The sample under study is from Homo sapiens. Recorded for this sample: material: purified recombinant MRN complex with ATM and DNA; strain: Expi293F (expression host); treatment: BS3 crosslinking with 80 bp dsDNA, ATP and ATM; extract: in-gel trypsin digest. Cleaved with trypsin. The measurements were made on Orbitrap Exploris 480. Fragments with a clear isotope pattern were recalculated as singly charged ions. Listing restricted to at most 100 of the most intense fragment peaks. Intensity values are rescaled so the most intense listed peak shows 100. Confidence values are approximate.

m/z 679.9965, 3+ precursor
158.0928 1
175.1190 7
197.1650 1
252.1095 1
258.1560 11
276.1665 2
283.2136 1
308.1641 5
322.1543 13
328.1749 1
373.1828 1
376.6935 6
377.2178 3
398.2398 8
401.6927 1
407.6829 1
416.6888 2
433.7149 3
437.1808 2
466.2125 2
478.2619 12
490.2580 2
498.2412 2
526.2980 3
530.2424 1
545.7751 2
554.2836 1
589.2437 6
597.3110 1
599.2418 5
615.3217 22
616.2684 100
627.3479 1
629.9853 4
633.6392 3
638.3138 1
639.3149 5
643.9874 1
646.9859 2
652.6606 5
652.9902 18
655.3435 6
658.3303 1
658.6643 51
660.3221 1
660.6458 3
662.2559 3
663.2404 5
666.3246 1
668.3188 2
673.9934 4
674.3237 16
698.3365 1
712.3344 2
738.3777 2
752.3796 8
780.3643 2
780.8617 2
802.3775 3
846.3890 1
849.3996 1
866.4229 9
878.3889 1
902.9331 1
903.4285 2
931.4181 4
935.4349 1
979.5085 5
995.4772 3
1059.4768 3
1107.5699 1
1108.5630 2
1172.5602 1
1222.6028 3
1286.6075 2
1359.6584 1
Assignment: K(cam)LDQEMEQLNHHTTTR (0.30); or KLDQEM(cam)EQLNHHTTTR (0.25); or (cam)-KLDQEMEQLNHHTTTR (0.10); or KLDQE(cam)MEQLNHHTTTR (0.05); or other (0.30)
Labelled peaks (first sequence): 158.0928 [y(1)-NH3], 175.1190 [y(1)], 258.1560 [y(2)-H2O], 276.1665 [y(2)], 308.1641 [y(5)++], 376.6935 [y(6)++], 377.2178 [y(3)], 401.6927 [b(6)++], 433.7149 [y(7)++], 466.2125 [b(7)++], 478.2619 [y(4)], 490.2580 [y(8)++], 530.2424 [b(8)++], 545.7751 [y(9)-NH3++], 554.2836 [y(9)++], 597.3110 [y(5)-H2O], 615.3217 [y(5)], 673.9934 [prec-H2O+++], 674.3237 [prec-NH3+++], 712.3344 [b(11)++], 752.3796 [y(6)], 780.8617 [b(12)++], 802.3775 [b(6)], 849.3996 [y(7)-NH3], 866.4229 [y(7)], 903.4285 [a(7)], 931.4181 [b(7)], 979.5085 [y(8)], 1059.4768 [b(8)], 1107.5699 [y(9)], 1172.5602 [b(9)], 1286.6075 [b(10)]